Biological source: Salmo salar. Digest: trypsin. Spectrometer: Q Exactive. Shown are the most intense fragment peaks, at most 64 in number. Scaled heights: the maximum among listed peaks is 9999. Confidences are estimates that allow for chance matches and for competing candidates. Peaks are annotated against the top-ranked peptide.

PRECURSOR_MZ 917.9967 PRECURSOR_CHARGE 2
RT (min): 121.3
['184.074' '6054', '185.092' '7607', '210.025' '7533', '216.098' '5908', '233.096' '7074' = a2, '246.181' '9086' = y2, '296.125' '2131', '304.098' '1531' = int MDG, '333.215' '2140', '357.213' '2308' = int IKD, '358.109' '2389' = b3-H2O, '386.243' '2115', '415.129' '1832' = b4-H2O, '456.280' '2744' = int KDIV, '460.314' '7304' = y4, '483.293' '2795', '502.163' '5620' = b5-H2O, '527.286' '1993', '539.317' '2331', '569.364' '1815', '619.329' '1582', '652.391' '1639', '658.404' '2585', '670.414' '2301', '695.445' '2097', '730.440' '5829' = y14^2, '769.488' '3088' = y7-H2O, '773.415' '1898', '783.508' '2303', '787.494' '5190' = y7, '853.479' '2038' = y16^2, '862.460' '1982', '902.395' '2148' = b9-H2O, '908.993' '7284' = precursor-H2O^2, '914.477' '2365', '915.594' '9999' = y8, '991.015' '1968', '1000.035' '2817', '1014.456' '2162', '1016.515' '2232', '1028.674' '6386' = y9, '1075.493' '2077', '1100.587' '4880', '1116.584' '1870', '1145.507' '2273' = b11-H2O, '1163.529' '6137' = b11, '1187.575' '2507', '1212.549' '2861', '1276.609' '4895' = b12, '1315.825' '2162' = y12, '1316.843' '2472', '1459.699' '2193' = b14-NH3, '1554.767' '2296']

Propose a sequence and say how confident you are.
  EMDGSSSLIKDIVTLVK - 0.99